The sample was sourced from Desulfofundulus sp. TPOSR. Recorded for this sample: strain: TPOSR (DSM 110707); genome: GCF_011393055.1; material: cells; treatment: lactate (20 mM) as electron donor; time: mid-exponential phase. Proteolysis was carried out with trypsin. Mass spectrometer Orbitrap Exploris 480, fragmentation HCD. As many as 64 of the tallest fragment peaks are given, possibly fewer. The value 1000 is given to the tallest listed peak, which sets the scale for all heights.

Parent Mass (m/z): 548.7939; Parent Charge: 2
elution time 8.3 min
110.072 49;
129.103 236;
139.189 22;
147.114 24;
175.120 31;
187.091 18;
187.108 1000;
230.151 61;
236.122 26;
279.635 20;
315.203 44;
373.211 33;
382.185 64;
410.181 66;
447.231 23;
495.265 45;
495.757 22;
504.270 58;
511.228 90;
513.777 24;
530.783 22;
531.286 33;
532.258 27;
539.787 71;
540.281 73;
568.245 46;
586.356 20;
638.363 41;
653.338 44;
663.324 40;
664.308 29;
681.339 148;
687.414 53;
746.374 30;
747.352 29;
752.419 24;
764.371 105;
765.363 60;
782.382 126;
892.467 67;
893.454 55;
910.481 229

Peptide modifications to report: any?
Nope.

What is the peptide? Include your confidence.
TGNHTGLTKPA (confident, 99%)

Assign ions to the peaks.
110.072,imm H
187.108,y2
230.151,internal TK
315.203,y3
373.211,internal TGLT
382.185,a4
410.181,b4
447.231,b9-NH3 2+
495.265,b10-H2O 2+
495.757,b10-NH3 2+
504.270,b10 2+
511.228,b5
539.787,parent-H2O 2+
540.281,parent-NH3 2+
568.245,b6
586.356,y6
653.338,a7
663.324,b7-H2O
664.308,b7-NH3
681.339,b7
687.414,y7
764.371,b8-H2O
765.363,b8-NH3
782.382,b8
892.467,b9-H2O
893.454,b9-NH3
910.481,b9

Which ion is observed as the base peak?
The peak at m/z 187.108 comes from y2, that is, the last 2 residues (PA), charge 1+.

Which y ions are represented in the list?
y2, y3, y6 and y7.

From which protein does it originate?
(Fe-S)-binding protein (GFC01_10440, A0A6N7IRX1, Desulfofundulus thermobenzoicus), residues 164 to 174 (not unique: other genes encoding it, 1).